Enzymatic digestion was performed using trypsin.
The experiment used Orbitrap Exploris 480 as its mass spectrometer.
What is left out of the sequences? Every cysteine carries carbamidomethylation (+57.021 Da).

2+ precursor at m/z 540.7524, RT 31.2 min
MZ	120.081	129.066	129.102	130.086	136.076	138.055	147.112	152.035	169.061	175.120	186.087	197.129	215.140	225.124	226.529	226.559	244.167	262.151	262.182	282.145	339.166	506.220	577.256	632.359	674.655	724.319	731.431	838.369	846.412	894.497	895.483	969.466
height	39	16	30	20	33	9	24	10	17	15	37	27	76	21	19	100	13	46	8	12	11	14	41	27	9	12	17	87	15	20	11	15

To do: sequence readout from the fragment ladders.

Precursor record: m/z 540.7524 | charge 2+ | neutral mass 1079.490 Da.

Stepping through the y ions from the C-terminus, beginning from water plus a proton (19.018):
y1 175.120: +156.102 = R
y2 262.151: +87.031 = S
y4 506.220: +244.069 = possibly D + E, or M(+15.99) + P
y5 577.256: +71.036 = A
y6 724.319: +147.063 = F
y(n) 838.369: +114.050 = possibly N, or G + G
From the last y ion to the whole peptide (MH+): 242.13 = possibly E + L/I, or K + N

What the steps support is <242.13><114.050>FA<244.069>SR; they leave the rest open.

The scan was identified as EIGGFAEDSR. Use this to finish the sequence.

EI accounts for the 242.13 gap (calc. 242.127).
GG accounts for the 114.050 gap (calc. 114.043).
ED accounts for the 244.069 gap (calc. 244.070).
Whole peptide: calculated 1079.488 Da, measured 1079.490.

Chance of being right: 0.99
Ion assignments: y1 (175.120) | y2 (262.151) | y4 (506.220) | y5 (577.256) | y6 (724.319) | y8 (838.369) | b2-18 (225.124) | b3-18 (282.145) | b4-18 (339.166) | a2 (215.140) | Imm-F (120.081)